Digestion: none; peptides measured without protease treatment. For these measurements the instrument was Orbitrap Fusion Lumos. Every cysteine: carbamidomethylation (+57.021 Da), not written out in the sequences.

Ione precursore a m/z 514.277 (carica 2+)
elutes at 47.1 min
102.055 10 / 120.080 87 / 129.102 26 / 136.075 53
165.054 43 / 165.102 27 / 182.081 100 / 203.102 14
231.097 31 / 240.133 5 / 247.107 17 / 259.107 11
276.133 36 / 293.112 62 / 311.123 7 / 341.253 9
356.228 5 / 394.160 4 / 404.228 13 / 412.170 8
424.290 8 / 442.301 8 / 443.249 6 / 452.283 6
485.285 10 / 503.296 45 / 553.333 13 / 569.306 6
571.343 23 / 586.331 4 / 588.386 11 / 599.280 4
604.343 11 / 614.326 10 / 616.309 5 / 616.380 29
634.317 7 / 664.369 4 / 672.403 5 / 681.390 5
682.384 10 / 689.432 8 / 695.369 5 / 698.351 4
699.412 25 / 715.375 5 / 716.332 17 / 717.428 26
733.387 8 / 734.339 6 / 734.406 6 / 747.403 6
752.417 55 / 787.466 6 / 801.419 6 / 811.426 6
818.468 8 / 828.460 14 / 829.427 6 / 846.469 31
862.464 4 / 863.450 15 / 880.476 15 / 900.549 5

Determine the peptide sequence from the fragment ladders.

Precursor at m/z 514.277 and 2+, hence neutral mass 1026.539 Da.

The y series is read from the C-terminus and starts from water plus a proton (19.018):
y1 182.081: +163.063 = Y
y2 311.123: +129.042 = E
y3 412.170: +101.047 = T
y(n) 752.417: +340.247 = unidentified residues
y(n) 880.476: +128.059 = Q
Remainder from the last y ion to MH+: 147.07 = F

b ladder as read from the N-terminus, with a proton (1.007) as the base:
b2 276.133: +275.126 = maybe F + Q, or K + M(+15.99); order not shown
b3 404.228: +128.095 = K
b4 503.296: +99.068 = V
b5 616.380: +113.084 = L/I
b6 717.428: +101.048 = T
b7 846.469: +129.041 = E
MH+ - H2O - last b ion: 163.07 = Y

Peptide match FQKVITEY; calc. mass 1026.539 Da. Note that the steps do not separate L from I.

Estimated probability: 99%
Peak assignments: 102.055 [immonium E] | 120.080 [immonium F] | 136.075 [immonium Y] | 182.081 [y1] | 203.102 [int TE-CO] | 231.097 [int TE] | 259.107 [b2-NH3] | 276.133 [b2] | 293.112 [y2-H2O] | 311.123 [y2] | 341.253 [int KVI] | 356.228 [int QKV] | 394.160 [y3-H2O] | 404.228 [b3] | 412.170 [y3] | 442.301 [int KVIT] | 443.249 [int VITE] | 485.285 [b4-H2O] | 503.296 [b4] | 588.386 [a5] | 616.380 [b5] | 689.432 [a6] | 699.412 [b6-H2O] | 717.428 [b6] | 734.406 [y6-H2O] | 752.417 [y6] | 828.460 [b7-H2O] | 846.469 [b7] | 862.464 [y7-H2O] | 863.450 [y7-NH3] | 880.476 [y7]